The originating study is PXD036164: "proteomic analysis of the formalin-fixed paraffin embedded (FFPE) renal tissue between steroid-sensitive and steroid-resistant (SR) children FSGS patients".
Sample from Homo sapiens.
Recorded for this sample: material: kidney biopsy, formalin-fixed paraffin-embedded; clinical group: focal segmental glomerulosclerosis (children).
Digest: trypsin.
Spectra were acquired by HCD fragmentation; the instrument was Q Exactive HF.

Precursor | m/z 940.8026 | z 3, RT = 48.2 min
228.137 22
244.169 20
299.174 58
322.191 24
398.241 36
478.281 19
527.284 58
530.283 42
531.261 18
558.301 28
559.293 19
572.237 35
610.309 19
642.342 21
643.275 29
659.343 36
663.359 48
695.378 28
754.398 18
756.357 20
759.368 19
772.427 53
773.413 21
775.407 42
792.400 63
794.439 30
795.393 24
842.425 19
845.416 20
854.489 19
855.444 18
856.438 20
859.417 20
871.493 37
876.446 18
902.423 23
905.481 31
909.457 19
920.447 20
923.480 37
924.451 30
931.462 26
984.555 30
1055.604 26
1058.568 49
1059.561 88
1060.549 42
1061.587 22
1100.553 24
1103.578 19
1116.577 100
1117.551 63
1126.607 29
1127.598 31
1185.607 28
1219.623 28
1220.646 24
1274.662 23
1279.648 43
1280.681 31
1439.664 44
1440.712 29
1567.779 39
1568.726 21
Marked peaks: 299.174 = b2 | 322.191 = y2 | 398.241 = b3 | 478.281 = y4 | 527.284 = b4 | 530.283 = y10^2 | 663.359 = y6 | 695.378 = b6 | 792.400 = y7 | 794.439 = b7 | 905.481 = y8 | 909.457 = b8 | 1059.561 = y10 | 1116.577 = y11 | 1279.648 = y12 | 1439.664 = y13
Best hit: (cam)-LQVEPAVDTSGVQC(cam)YGPGIEGQGVFR
Match confidence: leaning, 75%
Next best: n/a